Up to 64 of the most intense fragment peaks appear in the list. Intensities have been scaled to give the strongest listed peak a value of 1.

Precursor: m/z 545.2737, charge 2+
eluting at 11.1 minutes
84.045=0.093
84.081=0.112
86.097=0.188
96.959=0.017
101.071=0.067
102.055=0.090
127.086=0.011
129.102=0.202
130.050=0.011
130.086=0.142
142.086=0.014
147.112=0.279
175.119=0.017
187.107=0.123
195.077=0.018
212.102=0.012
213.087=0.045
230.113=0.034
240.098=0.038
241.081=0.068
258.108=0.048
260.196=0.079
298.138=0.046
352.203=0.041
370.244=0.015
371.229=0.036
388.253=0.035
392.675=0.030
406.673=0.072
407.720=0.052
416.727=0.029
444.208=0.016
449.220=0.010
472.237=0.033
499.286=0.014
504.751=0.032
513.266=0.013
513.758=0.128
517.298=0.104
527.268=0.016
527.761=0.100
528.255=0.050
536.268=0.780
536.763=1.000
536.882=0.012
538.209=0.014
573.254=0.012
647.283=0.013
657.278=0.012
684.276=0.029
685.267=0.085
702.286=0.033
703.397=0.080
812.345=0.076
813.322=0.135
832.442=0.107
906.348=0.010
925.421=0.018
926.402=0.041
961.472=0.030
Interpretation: QEEK(+58.01)EQIK (0.75)
Precursor neutral mass: 1088.533 Da
Explained peaks: 536.76 precursor-NH3 2+; 536.27 precursor-H2O 2+; 147.11 y1; 129.10 y1-H2O; 86.10 Imm-L/I; 130.09 y1-NH3; 813.32 b6-NH3; 84.08 Imm-K-NH3; 832.44 y6; 517.30 y4; 84.05 Imm-E-H2O; 102.06 Imm-E; 685.27 b5-NH3; 703.40 y5; 260.20 y2; 812.35 b6-H2O; 406.67 b6-H2O 2+; 241.08 b2-NH3; 101.07 a1; 407.72 y6-H2O 2+; 258.11 b2; 352.20 y5 2+; 926.40 b7-NH3; 240.10 b2-H2O; 371.23 y3-NH3; 388.25 y3; 230.11 a2; 472.24 y7-H2O 2+; 702.29 b5; 961.47 y7; 416.73 y6 2+; 684.28 b5-H2O; 925.42 b7-H2O; 444.21 internal K(+58.01)EQ; 370.24 y3-H2O; 499.29 y4-H2O; 573.25 b4

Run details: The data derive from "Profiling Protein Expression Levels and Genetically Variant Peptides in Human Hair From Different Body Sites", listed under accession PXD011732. Species of origin: Homo sapiens. Protease for the digest: trypsin. The peptide ions were fragmented by HCD; the mass spectrometer was Q Exactive.